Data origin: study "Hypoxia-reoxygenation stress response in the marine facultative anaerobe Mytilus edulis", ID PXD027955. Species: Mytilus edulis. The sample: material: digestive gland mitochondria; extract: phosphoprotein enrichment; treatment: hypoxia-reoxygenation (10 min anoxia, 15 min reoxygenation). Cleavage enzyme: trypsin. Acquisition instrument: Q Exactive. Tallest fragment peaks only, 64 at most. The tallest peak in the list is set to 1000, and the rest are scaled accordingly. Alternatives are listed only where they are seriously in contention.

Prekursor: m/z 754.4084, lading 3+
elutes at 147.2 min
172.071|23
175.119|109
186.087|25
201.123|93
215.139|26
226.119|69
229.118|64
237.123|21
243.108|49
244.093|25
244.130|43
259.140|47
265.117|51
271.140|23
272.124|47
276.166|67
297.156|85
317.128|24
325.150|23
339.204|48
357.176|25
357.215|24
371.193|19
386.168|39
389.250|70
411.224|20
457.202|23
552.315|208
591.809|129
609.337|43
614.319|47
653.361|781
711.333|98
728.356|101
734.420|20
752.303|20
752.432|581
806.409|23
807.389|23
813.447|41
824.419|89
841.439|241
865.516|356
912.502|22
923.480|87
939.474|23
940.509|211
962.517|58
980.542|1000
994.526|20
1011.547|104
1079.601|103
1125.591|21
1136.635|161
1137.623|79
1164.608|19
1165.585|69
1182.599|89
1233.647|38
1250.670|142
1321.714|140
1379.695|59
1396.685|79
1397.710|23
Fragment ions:
175.119,y1 +R
276.166,y2 +T
389.250,y3 +L
552.315,y4 +Y
653.361,y5 +T
752.432,y6 +V
865.516,y7 +L
980.542,y8 +D
1079.601,y9 +V
1136.635,y10 +G
1250.670,y11 +N
1321.714,y12 +A
244.130,b2 +DK
357.215,b3 +L
614.319,b5 +QE
728.356,b6 +N
841.439,b7 +L
940.509,b8 +V
1011.547,b9 +A
1125.591,b10 +N
1182.599,b11 +G
591.809,b11 2+
1396.685,b13 +VD
259.140,y2-NH3
734.420,y6-H2O
962.517,y8-H2O
1233.647,y11-NH3
226.119,b2-H2O
339.204,b3-H2O
711.333,b6-NH3
824.419,b7-NH3
923.480,b8-NH3
994.526,b9-NH3
1164.608,b11-H2O
1165.585,b11-NH3
1379.695,b13-NH3
813.447,a7
172.071,internal NG
186.087,internal AN
201.123,internal VT
215.139,internal LT
229.118,internal DL
237.123,internal TY-CO
243.108,internal ANG
244.093,internal EN
265.117,internal TY
271.140,internal NGV
272.124,internal GVD
357.176,internal ENL
371.193,internal LQE
386.168,internal NGVD
Proposed sequence: DKLQENLVANGVDLVTYLTR
Posterior probability: 0.99
Could also be: n/a
Intensity explained: 93%; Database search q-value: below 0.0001; Source protein: V-type proton ATPase subunit C (MEDL_39104, A0A8S3T543)